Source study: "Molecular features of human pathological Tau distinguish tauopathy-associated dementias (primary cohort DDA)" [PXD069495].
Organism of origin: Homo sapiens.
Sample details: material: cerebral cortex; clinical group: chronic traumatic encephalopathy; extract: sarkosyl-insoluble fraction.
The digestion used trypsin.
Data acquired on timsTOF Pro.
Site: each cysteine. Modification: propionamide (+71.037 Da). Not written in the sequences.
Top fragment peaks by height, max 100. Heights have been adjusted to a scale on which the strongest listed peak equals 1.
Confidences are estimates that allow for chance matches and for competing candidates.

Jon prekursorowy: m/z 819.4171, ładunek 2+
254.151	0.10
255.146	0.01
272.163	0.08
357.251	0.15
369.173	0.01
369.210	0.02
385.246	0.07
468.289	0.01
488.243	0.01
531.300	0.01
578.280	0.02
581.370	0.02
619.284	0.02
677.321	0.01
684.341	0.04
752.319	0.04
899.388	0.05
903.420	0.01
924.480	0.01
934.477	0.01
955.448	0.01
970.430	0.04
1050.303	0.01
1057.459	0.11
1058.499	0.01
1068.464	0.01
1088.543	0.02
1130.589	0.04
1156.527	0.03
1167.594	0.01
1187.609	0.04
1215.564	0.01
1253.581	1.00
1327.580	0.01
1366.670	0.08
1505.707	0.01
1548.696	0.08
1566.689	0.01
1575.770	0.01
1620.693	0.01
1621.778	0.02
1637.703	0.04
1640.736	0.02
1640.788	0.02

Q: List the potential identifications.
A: LSAIPVSAFCNSETK - 99%

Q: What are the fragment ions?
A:
  254.15 b3-H2O
  272.16 b3
  357.25 a4
  385.25 b4
  578.28 y5
  581.37 b6
  752.32 y6
  899.39 y7
  970.43 y8
  1057.46 y9
  1156.53 y10
  1253.58 y11
  1366.67 y12

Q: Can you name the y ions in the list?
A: y5, y6, y7, y8, y9, y10, y11 and y12.

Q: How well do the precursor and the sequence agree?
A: Referenced to the computed m/z of 819.4138, the error is +4.0 ppm.

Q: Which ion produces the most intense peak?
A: m/z 1253.581 corresponds to y11, i.e. the last 11 residues (PVSAFCNSETK), charge 1+.

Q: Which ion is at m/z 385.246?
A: The signal at m/z 385.246 is annotated b4: the first 4 residues (LSAI), charge 1+.